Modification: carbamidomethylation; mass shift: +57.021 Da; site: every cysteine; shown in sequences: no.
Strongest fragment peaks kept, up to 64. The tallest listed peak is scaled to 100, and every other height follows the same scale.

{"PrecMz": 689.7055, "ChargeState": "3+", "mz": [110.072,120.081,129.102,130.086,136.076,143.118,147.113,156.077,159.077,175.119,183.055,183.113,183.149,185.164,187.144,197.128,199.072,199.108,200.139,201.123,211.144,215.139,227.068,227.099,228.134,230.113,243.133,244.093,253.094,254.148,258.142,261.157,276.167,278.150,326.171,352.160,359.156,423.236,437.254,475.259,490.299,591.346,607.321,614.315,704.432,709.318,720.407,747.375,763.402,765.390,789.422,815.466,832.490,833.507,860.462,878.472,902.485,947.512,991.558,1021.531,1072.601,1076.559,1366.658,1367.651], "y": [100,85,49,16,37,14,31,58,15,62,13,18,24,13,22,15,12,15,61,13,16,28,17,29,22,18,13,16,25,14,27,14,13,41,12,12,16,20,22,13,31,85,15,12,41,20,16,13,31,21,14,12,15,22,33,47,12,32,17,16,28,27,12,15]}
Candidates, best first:
* VLHEQLSAIEDQLTTITR | high
PTMs: none
Precursor mass error: -3.0 ppm
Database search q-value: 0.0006
Measured neutral mass: 2066.095 Da
Peak identities: 175.12 = y1; 276.17 = y2; 490.30 = y4; 591.35 = y5; 704.43 = y6; 832.49 = y7; 947.51 = y8; 1076.56 = y9; 607.32 = b5; 720.41 = b6; 878.47 = b8; 991.56 = b9; 815.47 = y7-NH3; 860.46 = b8-H2O; 185.16 = a2; 110.07 = imm. H

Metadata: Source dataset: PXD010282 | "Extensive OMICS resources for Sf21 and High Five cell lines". The study covers Spodoptera frugiperda and Trichoplusia ni. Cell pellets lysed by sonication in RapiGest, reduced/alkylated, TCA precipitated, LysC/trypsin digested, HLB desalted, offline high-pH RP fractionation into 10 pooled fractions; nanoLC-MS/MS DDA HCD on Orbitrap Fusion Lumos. The sample: strain: Sf21; material: cells; extract: tryptic peptides, high pH reversed-phase prefractionated; method: MaxQuant Andromeda peak list, HCD FTMS. Cleavage enzyme: trypsin. Charge deconvolution was applied to those fragments whose charge was readable.